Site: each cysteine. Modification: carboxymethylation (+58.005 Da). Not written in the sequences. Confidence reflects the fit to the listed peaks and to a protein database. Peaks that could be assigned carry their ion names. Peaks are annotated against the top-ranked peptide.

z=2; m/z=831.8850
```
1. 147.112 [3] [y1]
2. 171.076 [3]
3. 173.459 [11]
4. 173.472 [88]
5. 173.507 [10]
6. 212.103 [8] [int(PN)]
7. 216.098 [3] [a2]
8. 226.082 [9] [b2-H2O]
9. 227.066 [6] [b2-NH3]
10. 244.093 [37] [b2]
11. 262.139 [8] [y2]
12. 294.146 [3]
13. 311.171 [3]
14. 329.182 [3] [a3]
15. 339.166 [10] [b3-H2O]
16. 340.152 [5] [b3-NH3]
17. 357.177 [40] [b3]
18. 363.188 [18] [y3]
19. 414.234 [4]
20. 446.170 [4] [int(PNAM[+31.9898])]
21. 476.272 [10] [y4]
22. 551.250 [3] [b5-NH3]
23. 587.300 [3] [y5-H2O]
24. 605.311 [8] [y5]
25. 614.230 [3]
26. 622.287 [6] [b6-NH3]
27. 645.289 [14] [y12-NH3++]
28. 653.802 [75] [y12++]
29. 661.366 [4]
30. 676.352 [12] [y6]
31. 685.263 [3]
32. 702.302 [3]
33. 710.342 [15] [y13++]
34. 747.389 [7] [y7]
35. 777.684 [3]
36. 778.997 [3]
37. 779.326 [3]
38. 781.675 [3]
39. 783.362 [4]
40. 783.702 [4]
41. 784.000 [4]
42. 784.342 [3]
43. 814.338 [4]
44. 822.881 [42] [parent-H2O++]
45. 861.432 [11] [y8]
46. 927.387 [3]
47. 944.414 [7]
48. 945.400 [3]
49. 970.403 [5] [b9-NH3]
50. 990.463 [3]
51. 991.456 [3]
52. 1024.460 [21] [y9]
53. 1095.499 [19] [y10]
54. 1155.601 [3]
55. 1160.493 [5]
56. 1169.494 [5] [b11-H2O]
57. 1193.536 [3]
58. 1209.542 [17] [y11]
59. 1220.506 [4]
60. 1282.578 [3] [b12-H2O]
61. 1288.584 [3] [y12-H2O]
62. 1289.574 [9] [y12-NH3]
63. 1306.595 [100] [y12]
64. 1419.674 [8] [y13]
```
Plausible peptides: {"QDLPNAM[+31.9898]NAAEITDK": "90%"}
Formula: C67H111N19O28S | Theoretical neutral mass: 1661.7567 Da | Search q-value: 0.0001 | Neutral mass: 1661.755 Da | Order taken from the database: Q1-D2

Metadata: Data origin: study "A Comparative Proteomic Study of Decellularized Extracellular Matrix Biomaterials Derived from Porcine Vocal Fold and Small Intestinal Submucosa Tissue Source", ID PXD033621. This one is from Sus scrofa. Sample details: material: small intestinal submucosa; treatment: decellularized (commercial). Protease: trypsin. Measured on Orbitrap Fusion.